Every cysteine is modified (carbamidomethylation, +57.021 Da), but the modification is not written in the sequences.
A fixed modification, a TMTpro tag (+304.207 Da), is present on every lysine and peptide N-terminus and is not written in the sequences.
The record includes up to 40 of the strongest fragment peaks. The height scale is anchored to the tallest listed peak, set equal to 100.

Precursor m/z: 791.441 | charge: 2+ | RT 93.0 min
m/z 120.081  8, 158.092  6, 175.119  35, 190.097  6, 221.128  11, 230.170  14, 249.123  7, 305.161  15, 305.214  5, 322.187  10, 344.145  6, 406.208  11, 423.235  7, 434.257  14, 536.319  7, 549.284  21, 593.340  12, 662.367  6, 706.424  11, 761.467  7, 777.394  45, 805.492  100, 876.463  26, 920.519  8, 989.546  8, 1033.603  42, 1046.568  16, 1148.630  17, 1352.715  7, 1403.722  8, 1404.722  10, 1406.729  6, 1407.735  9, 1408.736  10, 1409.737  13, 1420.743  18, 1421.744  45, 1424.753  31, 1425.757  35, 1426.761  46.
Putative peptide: EDLDVLGLTFR
Confidence: 50%
Could also be: EDIDVIGLTFR - 50%
Mass alone cannot separate the I and L versions.
Fragment matches for the leading candidate:
mz,ion
175.119,y1
322.187,y2
423.235,y3
536.319,y4
593.340,y5
706.424,y6
805.492,y7
920.519,y8
1033.603,y9
1148.630,y10
434.257,b1
549.284,b2
662.367,b3
777.394,b4
876.463,b5
989.546,b6
1046.568,b7
158.092,y1-NH3
305.161,y2-NH3
406.208,y3-NH3
221.128,TF-CO internal
249.123,TF internal
344.145,DLD internal
120.081,imm. F
305.214,cleaved tag

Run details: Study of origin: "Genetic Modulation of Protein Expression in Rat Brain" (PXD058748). In terms of species, the sample is from Rattus norvegicus. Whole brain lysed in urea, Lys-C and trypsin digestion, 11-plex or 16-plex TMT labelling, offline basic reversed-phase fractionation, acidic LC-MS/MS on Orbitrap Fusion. Sample details: material: whole brain. Digestion was done with trypsin. Peptides were fragmented with HCD and the spectra were recorded on Orbitrap Fusion.